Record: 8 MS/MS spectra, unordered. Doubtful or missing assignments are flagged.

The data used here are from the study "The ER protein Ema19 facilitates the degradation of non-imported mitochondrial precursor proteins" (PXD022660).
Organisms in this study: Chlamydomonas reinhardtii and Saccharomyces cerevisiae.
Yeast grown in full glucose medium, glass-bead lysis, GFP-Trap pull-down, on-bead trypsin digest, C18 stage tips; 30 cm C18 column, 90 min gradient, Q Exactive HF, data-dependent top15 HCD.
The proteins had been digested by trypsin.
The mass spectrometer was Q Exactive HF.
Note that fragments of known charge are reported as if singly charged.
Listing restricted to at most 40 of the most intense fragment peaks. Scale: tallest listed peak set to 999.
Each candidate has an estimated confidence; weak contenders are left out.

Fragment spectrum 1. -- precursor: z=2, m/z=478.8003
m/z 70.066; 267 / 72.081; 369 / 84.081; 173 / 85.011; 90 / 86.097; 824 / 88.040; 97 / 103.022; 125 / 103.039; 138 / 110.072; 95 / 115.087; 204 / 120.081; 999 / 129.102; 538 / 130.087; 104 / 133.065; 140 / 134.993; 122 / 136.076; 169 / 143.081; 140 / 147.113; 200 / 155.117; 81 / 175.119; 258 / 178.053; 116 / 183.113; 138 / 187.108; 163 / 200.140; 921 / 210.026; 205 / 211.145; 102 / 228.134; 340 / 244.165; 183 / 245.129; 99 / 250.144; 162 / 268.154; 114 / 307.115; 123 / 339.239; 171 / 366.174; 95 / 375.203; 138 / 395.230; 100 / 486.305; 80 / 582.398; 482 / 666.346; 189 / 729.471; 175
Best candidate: NLFPLKPK - highly likely, 95%
Formula: C47H77N11O10
Matched intensity: 63%
From protein: Signal recognition particle subunit SRP68 (SRP68, P38687)
Location: 526-533
Species: Saccharomyces cerevisiae
Observed mass: 955.586 Da
Peak annotations:
imm F 120.081
a2 200.140
imm L/I 86.097
y1-H2O 129.102
y5 582.398
b2 228.134
imm P 70.066
y1 147.113
y2 244.165
y6 729.471
imm K-NH3 84.081
PLK internal 339.239
b3 375.203
y1-NH3 130.087
PL internal 211.145
FP internal 245.129
FPLK internal 486.305

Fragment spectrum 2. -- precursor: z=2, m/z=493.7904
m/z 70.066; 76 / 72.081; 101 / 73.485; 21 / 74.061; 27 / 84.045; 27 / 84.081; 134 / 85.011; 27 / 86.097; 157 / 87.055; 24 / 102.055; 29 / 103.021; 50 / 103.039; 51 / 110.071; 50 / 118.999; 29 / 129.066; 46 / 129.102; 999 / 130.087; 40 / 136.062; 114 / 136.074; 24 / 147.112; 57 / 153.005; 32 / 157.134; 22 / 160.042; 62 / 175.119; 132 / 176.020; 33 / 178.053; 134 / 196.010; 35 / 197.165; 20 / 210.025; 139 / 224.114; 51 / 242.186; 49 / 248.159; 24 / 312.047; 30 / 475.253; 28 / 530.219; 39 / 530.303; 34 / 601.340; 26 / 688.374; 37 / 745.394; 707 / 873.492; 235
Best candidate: IKGSAQINR - almost certain, 99%
Formula: C41H75N15O13
Matched intensity: 39%
From protein: ER-derived vesicles protein ERV46 (ERV46, P39727)
Location: 208-216
Species: Saccharomyces cerevisiae
Observed mass: 985.566 Da
Peak annotations:
y7 745.394
y8 873.492
imm L/I 86.097
imm K-NH3 84.081
y1 175.119
b2 242.186
y6 688.374
y4 530.303
imm Q-NH3 84.045
y5 601.340
imm N 87.055

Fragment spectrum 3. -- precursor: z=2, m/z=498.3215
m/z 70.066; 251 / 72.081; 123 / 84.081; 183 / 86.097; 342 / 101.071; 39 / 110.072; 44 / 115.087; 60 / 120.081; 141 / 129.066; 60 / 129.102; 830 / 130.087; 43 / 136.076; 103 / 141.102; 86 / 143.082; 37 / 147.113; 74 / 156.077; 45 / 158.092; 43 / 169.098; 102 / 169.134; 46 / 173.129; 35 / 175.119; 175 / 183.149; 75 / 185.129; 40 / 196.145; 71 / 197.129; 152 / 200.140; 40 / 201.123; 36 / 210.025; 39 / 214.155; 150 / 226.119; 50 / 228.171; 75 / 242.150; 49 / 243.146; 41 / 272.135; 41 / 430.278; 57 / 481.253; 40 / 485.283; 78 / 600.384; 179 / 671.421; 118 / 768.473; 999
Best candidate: KVPAGLAALR - almost certain, 99%
Formula: C45H82N14O11
Matched intensity: 63%
From protein: Eukaryotic translation initiation factor 5B (FUN12, P39730)
Location: 165-174
Species: Saccharomyces cerevisiae
Observed mass: 994.628 Da
Peak annotations:
y8 768.473
imm L/I 86.097
imm P 70.066
imm K-NH3 84.081
y6 600.384
y1 175.119
VP internal 197.129
imm V 72.081
y7 671.421
PA internal 169.098
PA-CO internal 141.102
b2 228.171
AA-CO internal 115.087
AG internal 129.066
y4 430.278
PAG internal 226.119
AGL internal 242.150
VP-CO internal 169.134
y1-NH3 158.092
LA internal 185.129
AG-CO internal 101.071
AA internal 143.082

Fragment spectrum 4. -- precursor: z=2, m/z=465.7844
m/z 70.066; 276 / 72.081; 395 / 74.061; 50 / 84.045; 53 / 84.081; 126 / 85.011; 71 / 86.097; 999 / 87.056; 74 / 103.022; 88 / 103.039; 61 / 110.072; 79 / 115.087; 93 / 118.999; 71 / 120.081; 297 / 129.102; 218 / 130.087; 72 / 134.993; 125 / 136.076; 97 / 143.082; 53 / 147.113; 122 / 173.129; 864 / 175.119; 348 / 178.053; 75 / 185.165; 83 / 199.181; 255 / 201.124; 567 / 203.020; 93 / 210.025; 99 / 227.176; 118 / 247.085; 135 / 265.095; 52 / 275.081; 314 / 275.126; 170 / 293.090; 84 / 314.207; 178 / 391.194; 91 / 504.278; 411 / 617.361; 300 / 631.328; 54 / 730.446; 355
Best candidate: SILIITDR - almost certain, 99%
Formula: C41H75N11O13
Matched intensity: 56%
From protein: Protein transport protein SEC1 (SEC1, P30619)
Location: 245-252
Species: Saccharomyces cerevisiae
Observed mass: 929.554 Da
Peak annotations:
imm L/I 86.097
a2 173.129
b2 201.124
y4 504.278
y6 730.446
y1 175.119
y5 617.361
IL-CO internal 199.181
b3 314.207
IL internal 227.176
y3 391.194
imm T 74.061

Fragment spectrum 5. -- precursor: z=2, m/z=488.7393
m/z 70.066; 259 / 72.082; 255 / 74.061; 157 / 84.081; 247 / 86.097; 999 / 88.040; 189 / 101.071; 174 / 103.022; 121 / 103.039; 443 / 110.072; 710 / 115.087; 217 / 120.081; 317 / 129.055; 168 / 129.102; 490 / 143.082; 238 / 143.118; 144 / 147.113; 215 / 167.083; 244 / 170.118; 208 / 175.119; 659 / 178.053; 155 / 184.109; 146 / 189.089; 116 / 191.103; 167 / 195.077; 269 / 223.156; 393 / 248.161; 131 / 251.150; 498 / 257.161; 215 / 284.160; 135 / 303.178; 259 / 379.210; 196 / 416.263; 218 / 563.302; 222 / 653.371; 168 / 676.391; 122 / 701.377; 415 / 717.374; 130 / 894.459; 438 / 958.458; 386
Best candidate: QMGPM[+15.9949]IQR - more likely than not, 75%; QM[+15.9949]GPMIQR - less likely, 25%
Positional isomers that this scan does not fully resolve.
From protein: Mitochondrial protein import protein MAS5 (YDJ1, P25491)
Location: 173-180
Species: Saccharomyces cerevisiae
Observed mass: 975.464 Da
Peak annotations for the first candidate:
imm L/I 86.097
y1 175.119
imm P 70.066
y2 303.178
y4 563.302
y3 416.263
a1 101.071
y6-CH4SO 653.371
y6 717.374

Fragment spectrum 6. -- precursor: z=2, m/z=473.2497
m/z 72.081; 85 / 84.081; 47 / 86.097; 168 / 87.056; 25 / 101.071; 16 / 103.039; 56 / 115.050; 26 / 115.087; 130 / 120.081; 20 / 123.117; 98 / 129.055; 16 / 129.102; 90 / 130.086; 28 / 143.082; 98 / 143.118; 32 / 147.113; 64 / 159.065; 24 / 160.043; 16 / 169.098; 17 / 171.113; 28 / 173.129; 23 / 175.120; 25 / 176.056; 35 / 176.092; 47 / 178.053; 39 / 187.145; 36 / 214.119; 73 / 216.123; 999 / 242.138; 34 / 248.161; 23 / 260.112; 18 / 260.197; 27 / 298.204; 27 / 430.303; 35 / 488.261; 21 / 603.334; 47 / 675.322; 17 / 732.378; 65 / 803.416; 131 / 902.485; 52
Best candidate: VNENWKR - more likely than not, 70%
Observed mass: 944.485 Da
Peak annotations:
imm V 72.081
b2 214.119
y5 732.378
imm K-NH3 84.081
y4 603.334
y1 175.120
imm N 87.056

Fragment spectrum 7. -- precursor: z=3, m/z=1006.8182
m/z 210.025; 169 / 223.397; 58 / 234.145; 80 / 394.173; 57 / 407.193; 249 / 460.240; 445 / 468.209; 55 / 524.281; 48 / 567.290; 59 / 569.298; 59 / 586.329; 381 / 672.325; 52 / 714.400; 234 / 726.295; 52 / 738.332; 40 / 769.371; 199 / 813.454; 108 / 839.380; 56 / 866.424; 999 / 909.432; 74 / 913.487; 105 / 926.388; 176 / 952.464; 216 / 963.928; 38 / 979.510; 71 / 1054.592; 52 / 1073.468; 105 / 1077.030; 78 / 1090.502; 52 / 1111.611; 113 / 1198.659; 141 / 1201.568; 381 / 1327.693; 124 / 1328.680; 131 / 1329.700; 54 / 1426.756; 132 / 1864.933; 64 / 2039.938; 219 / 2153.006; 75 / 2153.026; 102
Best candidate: [+42.0106]-MDPTRAPDFKPPSADEELIPPPDPESK - highly likely, 90%
Formula: C133H204N32O46S
Matched intensity: 52%
From protein: Nicotinamide/nicotinic acid mononucleotide adenylyltransferase 1 (NMA1, Q06178)
Location: 1-27
Species: Saccharomyces cerevisiae
Observed mass: 3017.433 Da
Peak annotations:
y8 866.424
y4 460.240
b10 1201.568
PPPD internal 407.193
b18 2039.938
y7 769.371
b9 1073.468
b19 2153.026
y2 234.145
y17++ 909.432
y9 979.510
PPSAD internal 468.209
y6 672.325
b17++ 963.928

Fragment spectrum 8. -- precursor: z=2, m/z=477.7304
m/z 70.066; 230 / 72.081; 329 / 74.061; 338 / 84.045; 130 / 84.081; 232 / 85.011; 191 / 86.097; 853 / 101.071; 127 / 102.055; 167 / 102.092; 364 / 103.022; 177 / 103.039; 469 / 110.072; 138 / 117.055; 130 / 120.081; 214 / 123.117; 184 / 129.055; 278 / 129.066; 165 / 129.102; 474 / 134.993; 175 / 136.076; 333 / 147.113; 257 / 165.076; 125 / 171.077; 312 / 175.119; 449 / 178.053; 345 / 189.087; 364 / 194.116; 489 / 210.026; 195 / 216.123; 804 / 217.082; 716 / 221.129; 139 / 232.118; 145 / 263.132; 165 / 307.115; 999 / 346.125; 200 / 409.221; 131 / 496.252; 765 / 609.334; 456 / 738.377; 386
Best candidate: TDELSFSR - almost certain, 99%
Formula: C40H63N11O16
Matched intensity: 39%
From protein: Serine/threonine-protein kinase RIO1 (RIO1, Q12196)
Location: 34-41
Species: Saccharomyces cerevisiae
Observed mass: 953.446 Da
Peak annotations:
imm L/I 86.097
y4 496.252
b2 217.082
y5 609.334
y1 175.119
y6 738.377
a2 189.087
a1 74.061
imm F 120.081
b3 346.125
imm E 102.055
y3 409.221
imm E-H2O 84.045